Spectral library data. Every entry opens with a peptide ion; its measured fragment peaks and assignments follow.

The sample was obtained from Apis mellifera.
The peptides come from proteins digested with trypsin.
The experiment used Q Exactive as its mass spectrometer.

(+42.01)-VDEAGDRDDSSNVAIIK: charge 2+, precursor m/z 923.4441
129.102	25	y1-18
130.086	12	y1-17
136.076	3	?
138.055	5	?
147.113	24	y1
175.119	3	?
199.856	52	?
228.134	11	?
245.078	6	internal DE
248.658	3	?
257.113	3	b2
260.196	30	y2
312.153	3	?
373.281	6	y3
386.153	6	b3
444.315	6	y4
457.192	4	b4
494.298	4	?
498.223	3	?
795.391	3	y15^2
900.367	6	b8
905.461	6	?
1015.407	13	?
1017.411	4	?
1047.491	4	?
1303.505	100	b12
1374.571	13	a13
1402.569	35	b13
1421.677	4	?
1445.595	7	?
1473.612	47	b14
1558.669	18	?
1586.684	42	b15
1671.768	6	?
How sure: 99%